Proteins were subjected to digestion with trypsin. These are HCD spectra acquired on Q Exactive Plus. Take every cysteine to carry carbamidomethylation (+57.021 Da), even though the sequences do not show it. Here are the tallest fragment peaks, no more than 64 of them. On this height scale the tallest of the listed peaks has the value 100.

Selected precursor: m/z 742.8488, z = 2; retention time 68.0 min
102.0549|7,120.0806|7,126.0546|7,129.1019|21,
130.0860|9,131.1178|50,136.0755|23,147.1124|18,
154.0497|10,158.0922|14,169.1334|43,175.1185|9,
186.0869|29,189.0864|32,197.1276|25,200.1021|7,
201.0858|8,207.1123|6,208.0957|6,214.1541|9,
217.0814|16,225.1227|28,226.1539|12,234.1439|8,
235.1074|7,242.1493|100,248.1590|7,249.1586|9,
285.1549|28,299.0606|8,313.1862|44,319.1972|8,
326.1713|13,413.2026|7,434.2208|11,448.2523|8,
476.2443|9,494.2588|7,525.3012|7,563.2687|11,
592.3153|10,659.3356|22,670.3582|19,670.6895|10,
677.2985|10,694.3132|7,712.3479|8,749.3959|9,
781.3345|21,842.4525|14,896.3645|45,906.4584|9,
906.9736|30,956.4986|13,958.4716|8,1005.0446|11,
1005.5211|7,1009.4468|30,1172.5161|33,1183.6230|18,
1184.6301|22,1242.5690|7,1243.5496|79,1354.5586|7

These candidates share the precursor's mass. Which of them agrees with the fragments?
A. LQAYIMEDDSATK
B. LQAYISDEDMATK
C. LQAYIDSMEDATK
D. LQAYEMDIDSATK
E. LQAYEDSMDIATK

C, i.e. LQAYIDSMEDATK.

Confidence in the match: 99%
Peak assignments:
147.1124 → y1
248.1590 → y2
319.1972 → y3
434.2208 → y4
563.2687 → y5
694.3132 → y6
781.3345 → y7
896.3645 → y8
1009.4468 → y9
1172.5161 → y10
1243.5496 → y11
242.1493 → b2
313.1862 → b3
476.2443 → b4
129.1019 → y1-H2O
130.0860 → y1-NH3
677.2985 → y12-H2O++
225.1227 → b2-NH3
214.1541 → a2
448.2523 → a4
200.1021 → internal QA
207.1123 → internal AY-CO
235.1074 → internal AY
102.0549 → E immonium
136.0755 → Y immonium